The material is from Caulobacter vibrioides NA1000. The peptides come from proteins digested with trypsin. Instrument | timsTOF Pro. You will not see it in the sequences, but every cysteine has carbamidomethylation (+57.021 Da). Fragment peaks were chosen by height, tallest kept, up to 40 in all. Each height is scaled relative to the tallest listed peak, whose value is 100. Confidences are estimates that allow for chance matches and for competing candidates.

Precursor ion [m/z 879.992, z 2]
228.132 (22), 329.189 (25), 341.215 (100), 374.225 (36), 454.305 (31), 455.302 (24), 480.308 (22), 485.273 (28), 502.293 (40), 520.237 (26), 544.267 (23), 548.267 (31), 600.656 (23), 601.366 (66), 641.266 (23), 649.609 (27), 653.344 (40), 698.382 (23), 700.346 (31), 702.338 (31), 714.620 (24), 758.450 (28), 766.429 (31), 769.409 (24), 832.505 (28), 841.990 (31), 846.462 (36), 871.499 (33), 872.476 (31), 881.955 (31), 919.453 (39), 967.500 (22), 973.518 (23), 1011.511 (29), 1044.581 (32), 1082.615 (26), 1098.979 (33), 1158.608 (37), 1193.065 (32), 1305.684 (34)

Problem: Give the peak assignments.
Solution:
y4: 502.293
y9: 973.518
y10 +A: 1044.581
y12 +FN: 1305.684
y12(2+): 653.344
y14(2+) +IL: 766.429
b2 +LN: 228.132
b3 +I: 341.215
b4 +L: 454.305
b5 +F: 601.366
b11: 1158.608
y4-17: 485.273
b6-17: 698.382
b7-17: 769.409

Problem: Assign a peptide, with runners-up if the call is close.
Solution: LNILFNADTGVVQQVK
Certainty: 0.98

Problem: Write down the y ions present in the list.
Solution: y4, y9, y10, y12 and y14.

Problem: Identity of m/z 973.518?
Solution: Identity of m/z 973.518: y9 - the last 9 residues (DTGVVQQVK), charge 1+.